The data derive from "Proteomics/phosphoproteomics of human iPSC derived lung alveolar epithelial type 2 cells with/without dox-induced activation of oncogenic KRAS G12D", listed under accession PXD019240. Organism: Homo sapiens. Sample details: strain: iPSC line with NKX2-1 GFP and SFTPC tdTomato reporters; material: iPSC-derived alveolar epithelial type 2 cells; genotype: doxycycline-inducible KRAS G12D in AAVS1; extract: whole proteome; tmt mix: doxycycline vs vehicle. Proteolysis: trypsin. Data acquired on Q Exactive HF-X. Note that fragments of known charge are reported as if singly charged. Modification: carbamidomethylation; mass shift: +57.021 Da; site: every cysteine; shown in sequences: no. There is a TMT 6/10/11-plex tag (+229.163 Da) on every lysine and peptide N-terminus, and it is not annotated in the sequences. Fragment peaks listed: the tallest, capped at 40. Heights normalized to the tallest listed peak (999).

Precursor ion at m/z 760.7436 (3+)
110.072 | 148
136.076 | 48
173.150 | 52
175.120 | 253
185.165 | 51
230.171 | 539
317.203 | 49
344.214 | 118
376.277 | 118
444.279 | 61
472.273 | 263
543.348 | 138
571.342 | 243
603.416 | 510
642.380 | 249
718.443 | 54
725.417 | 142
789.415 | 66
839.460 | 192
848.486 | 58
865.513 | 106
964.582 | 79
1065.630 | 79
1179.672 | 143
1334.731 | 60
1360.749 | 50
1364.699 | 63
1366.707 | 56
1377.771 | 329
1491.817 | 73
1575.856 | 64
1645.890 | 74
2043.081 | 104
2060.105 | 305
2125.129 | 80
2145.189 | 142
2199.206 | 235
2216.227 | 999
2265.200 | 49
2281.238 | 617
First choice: NQVAM(ox)NPTNTVFDAKR (very strong, 99%)
Modifications: oxidation on M5; Elemental formula: C92[13C]8H164N26[15N]2O30S; Calculated mass: 2279.2098 Da; Precursor mass error: -0.4 ppm; Bonds covered: 13 of 15; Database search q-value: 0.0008; Source protein: Heat shock cognate 71 kDa protein (HSPA8, P11142); Organism: Homo sapiens; Measured neutral mass: 2279.209 Da
Ions assigned:
m/z 230.171: whole tag
m/z 603.416: y3
m/z 1377.771: y10
m/z 472.273: b2
m/z 175.120: y1
m/z 642.380: b4
m/z 571.342: b3
m/z 839.460: b6-CH4SO
m/z 1179.672: y8
m/z 725.417: b5-CH4SO
m/z 543.348: a3
m/z 344.214: b1
m/z 865.513: y5
m/z 1065.630: y7
m/z 964.582: y6
m/z 1645.890: y13-CH4SO
m/z 1491.817: y11
m/z 789.415: b5
m/z 444.279: a2
m/z 848.486: y5-NH3
m/z 718.443: y4
m/z 1360.749: y10-NH3